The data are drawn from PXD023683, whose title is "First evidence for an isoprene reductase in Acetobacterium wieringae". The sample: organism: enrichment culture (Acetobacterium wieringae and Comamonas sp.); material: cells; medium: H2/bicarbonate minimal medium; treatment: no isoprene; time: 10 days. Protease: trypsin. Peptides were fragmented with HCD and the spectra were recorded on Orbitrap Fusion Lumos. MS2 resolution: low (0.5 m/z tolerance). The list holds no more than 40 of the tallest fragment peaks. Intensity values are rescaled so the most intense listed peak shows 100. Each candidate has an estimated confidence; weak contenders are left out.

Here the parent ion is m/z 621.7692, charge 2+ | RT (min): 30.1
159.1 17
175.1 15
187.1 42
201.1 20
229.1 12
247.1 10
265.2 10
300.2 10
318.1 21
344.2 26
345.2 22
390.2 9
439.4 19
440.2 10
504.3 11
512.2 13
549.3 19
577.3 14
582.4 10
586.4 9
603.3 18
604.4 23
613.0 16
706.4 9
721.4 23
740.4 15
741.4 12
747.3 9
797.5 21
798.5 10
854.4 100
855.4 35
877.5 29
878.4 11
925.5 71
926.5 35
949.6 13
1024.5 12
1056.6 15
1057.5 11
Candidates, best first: {"GEMAGGPMYAMK": 0.99}
PTMs: none
Formula: C52H83N13O16S3
Calculated monoisotopic mass: 1241.5243 Da
Precursor mass error: -0.4 ppm
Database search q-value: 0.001
Peak identities: 159.1 is a2+ | 187.1 is b2+ | 300.2 is b3-H2O+ | 318.1 is b3+ | 512.2 is y4+ | 613.0 is prec-H2O++ | 740.4 is y6+ | 797.5 is y7+ | 798.5 is y7+ M+1 | 854.4 is y8+ | 855.4 is y8+ M+1 | 925.5 is y9+ | 926.5 is y9+ M+1 | 1056.6 is y10+ | 1057.5 is y10+ M+1